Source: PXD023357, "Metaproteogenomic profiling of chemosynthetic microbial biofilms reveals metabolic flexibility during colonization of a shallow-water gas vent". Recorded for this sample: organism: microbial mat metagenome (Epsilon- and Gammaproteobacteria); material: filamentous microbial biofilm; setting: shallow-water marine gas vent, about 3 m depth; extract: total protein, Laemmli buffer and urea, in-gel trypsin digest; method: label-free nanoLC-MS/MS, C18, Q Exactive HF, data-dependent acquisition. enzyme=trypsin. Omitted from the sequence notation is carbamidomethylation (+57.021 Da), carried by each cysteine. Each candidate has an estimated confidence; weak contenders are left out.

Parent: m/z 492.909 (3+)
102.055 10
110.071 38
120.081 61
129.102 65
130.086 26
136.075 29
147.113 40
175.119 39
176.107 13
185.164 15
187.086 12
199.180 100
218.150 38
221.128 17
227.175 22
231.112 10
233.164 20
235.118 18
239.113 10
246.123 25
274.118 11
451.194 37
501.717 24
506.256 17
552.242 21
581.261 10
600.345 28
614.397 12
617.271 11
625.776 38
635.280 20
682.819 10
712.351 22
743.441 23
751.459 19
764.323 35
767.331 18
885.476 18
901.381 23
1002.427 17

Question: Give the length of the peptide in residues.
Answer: Residues: 12.

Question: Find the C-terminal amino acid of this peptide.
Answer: Lysine, written K.

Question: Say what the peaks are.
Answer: a2 = 199.180 | y1-H2O = 129.102 | immonium F = 120.081 | y1 = 147.113 | y10++ = 625.776 | immonium H = 110.071 | y2 = 218.150 | y7++ = 451.194 | y6 = 764.323 | y1-NH3 = 130.086 | y8++ = 501.717 | y7 = 901.381 | b2 = 227.175 | y9++ = 552.242 | y5 = 635.280 | y8 = 1002.427 | y5-H2O = 617.271 | TH internal = 239.113 | immonium E = 102.055

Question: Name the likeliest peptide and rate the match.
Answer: LLFTTHECQEAK
Probability: 99%
Lower-ranked matches: n/a

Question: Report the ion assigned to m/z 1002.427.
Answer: The signal at m/z 1002.427 corresponds to y8, namely the last 8 residues (THECQEAK), charge 1+.

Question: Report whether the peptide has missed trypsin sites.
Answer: No missed sites.

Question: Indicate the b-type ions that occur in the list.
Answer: b2.

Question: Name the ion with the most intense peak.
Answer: Peak m/z 199.180 -> a2: the first 2 residues (LL), charge 1+, minus CO.